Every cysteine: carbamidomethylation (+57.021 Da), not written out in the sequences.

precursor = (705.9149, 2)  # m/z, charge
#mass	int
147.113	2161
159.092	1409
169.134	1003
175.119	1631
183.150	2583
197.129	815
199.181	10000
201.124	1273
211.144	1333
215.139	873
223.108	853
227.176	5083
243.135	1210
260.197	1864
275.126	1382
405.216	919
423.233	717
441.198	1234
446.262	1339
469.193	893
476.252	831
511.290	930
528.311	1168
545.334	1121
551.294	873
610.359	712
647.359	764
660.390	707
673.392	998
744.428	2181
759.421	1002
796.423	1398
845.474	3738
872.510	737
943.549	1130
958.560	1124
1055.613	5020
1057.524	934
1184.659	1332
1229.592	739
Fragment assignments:
- 147.11: y1
- 260.20: y2
- 446.26: y4
- 545.33: y5
- 673.39: y6
- 744.43: y7
- 845.47: y8
- 958.56: y9
- 1055.61: y10
- 528.31: y10(2+)
- 1184.66: y11
- 227.18: b2
- 199.18: a2
- 183.15: int PL-CO
- 197.13: int LT-H2O
- 211.14: int PL
- 215.14: int LT
- 243.14: int IE
- 511.29: int PLTAQ
- 610.36: int PLTAQV
Proposed peptide: LIEPLTAQVADLK
ID confidence: near certain
Molecular formula: C64H111N15O20; Share of listed intensity explained: 69%; Cleavages seen: 10 of 12; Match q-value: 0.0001; Precursor neutral mass: 1409.815 Da

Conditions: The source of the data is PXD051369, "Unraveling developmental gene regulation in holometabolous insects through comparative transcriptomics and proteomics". Origin (species): Bombyx mori. The proteins had been digested by trypsin. Peptides were fragmented with HCD and the spectra were recorded on Orbitrap Exploris 480.